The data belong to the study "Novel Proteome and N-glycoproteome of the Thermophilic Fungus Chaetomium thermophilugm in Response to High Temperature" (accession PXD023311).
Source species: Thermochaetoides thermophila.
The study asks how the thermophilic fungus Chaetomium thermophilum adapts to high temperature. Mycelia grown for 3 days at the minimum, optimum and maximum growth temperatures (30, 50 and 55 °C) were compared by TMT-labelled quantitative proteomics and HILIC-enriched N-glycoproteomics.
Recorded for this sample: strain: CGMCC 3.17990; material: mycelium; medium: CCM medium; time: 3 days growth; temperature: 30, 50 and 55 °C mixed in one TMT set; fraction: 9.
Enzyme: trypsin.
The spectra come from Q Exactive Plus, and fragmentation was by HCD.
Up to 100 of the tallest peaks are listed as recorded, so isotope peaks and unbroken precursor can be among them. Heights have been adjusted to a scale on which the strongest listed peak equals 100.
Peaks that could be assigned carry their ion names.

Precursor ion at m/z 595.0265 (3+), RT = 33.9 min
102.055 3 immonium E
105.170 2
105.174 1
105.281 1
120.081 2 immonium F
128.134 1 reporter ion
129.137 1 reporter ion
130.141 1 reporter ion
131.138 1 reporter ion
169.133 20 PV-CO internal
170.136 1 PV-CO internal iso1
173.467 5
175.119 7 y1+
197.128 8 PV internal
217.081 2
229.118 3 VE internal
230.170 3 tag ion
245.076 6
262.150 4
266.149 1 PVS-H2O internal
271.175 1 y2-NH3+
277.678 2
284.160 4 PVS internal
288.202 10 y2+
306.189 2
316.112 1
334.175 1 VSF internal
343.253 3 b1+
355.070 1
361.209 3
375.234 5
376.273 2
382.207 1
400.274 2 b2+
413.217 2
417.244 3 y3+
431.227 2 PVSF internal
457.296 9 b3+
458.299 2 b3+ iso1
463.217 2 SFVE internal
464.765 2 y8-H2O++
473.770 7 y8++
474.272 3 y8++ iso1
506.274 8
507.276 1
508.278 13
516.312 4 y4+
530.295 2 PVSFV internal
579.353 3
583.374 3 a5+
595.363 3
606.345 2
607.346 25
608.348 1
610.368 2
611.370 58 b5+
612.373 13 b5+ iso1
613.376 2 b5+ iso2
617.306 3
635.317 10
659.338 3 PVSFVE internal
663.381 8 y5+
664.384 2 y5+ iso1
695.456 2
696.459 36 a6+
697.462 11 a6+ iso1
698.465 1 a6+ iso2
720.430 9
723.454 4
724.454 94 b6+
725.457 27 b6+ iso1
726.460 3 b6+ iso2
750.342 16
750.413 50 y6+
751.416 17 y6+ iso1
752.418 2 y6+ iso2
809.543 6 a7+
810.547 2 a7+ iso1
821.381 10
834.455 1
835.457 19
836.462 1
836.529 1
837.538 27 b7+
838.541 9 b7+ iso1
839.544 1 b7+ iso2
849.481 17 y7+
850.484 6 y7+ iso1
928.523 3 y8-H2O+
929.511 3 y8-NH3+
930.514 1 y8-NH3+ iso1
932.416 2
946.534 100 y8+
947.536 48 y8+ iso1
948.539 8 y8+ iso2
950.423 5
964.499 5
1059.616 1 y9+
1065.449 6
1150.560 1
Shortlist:
1. (tmt)-LGGPGLIPVSFVEIR 0.99
Error: -1.7 ppm; Bonds covered: 13 of 14; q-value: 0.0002; Taxon: Chaetomium thermophilum; Precursor neutral mass: 1782.058 Da
Another precursor seems to contribute: (tmt)-MFVLDEADEMLSR (3+), giving 262.150 is y2+ | 375.234 is y3+ | 506.274 is y4+ | 508.278 is b2+ | 607.346 is b3+ | 635.317 is y5+ | 720.430 is b4+ | 750.342 is y6+ | 821.381 is y7+ | 835.457 is b5+ | 950.423 is y8+ | 964.499 is b6+ | 1065.449 is y9+ | 1150.560 is b8+